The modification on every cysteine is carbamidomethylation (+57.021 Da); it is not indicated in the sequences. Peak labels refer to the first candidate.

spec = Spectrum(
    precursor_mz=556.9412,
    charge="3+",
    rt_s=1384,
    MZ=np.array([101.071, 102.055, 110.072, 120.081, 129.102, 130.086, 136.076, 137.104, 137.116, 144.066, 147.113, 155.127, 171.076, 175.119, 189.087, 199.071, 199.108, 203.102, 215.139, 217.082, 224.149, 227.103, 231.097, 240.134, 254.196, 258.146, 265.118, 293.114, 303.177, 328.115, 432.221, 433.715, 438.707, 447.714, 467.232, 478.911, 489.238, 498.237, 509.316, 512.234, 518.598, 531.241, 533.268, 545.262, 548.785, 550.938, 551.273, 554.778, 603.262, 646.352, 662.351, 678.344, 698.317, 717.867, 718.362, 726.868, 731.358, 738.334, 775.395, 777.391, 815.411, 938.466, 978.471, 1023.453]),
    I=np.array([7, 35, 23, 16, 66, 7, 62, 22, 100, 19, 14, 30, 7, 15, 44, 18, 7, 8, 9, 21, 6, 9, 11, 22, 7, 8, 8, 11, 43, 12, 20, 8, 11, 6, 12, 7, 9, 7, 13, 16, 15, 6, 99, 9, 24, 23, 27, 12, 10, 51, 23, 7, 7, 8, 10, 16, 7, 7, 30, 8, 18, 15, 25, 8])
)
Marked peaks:
  101.07 Q immonium
  102.06 E immonium
  136.08 Y immonium
  175.12 y1
  189.09 a2
  199.07 b2-H2O
  203.10 internal-TE-CO
  215.14 internal-IT
  217.08 b2
  231.10 internal-TE
  240.13 internal-EK-H2O
  258.15 internal-EK
  265.12 internal-YE-CO
  293.11 internal-YE
  303.18 y2
  328.12 b3-H2O
  432.22 y3
  438.71 b7-H2O^2
  447.71 b7^2
  512.23 b8^2
  518.60 y12^3
  533.27 y4
  550.94 p-H2O^3
  551.27 p-H2O^3+i
  603.26 b5
  646.35 y5
  662.35 y10^2
  717.87 y11-H2O^2
  718.36 y11-NH3^2
  726.87 y11^2
  731.36 b6
  775.40 y6
  777.39 y12^2
  938.47 y7
  1023.45 b8
Best hit: DTEKEKYEITEQR, confident
Mods: none; Molecular formula: C70H113N19O28; Precursor error: +0.9 ppm; Bond coverage: 11 of 12; Source protein: Large ribosomal subunit protein eL6 (RPL6, Q02878); Order not fixed by the main ion series: K4-E5

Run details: The sample material stems from Homo sapiens. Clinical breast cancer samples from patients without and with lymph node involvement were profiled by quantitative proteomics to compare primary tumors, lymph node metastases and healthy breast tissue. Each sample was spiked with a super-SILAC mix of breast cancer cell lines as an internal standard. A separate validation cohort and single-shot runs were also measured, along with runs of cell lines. Fragmentation was carried out by HCD.